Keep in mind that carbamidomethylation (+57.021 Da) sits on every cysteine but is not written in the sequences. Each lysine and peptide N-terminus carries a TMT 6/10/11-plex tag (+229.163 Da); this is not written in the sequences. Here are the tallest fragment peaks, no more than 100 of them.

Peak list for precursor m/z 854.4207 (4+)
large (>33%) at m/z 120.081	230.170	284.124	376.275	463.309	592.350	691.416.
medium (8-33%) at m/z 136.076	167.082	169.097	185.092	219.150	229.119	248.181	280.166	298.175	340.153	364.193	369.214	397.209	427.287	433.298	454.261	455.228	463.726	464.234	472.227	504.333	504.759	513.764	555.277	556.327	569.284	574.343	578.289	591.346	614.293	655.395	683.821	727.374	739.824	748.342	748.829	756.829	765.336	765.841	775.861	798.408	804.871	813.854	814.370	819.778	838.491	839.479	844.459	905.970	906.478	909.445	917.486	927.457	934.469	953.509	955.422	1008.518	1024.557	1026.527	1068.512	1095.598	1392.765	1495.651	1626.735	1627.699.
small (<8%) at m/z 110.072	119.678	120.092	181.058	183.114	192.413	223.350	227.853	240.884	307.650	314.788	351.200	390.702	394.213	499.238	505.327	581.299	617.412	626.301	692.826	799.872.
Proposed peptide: none found

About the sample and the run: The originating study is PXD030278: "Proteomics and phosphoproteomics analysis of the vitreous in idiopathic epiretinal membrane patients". The sample was sourced from Homo sapiens. Digestion of the proteins employed trypsin. The peptide ions were fragmented by HCD; the mass spectrometer was Orbitrap Exploris 480.